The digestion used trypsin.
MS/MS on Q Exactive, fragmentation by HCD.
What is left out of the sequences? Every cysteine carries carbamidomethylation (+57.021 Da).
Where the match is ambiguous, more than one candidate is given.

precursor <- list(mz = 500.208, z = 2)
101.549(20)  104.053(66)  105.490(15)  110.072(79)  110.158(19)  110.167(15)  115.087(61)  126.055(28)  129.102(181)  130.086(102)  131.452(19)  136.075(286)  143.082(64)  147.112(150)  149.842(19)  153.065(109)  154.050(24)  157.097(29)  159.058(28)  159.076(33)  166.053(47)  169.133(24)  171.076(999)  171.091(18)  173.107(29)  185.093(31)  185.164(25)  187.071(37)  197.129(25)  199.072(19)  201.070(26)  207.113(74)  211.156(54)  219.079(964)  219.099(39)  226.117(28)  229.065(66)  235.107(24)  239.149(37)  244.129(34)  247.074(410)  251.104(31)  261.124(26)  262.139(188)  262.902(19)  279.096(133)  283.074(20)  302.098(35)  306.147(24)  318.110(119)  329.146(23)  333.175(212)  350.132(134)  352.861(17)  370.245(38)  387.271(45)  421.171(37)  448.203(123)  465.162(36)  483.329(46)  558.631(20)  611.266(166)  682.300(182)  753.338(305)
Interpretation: DMAAYDADK
ID confidence: almost certain, 99%
Modified residues: none | Formula: C41H62N10O17S | Theoretical neutral mass: 998.4015 Da | Share of listed intensity explained: 67% | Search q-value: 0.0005 | Observed mass: 998.401 Da
Fragment assignments:
- immonium M, 104.053
- int AA-CO, 115.087
- y1-H2O, 129.102
- y1-NH3, 130.086
- immonium Y, 136.075
- int AA, 143.082
- y1, 147.112
- int DA-CO, 159.076
- int DA, 187.071
- int AY-CO, 207.113
- a2, 219.079
- b2-H2O, 229.065
- int AY, 235.107
- y2-H2O, 244.129
- b2, 247.074
- int YD-CO, 251.104
- y2, 262.139
- int YD, 279.096
- int DAD, 302.098
- b3, 318.110
- y3, 333.175
- int AYD, 350.132
- int AAYD, 421.171
- y4, 448.203
- int YDAD, 465.162
- y5, 611.266
- y6, 682.300
- y7, 753.338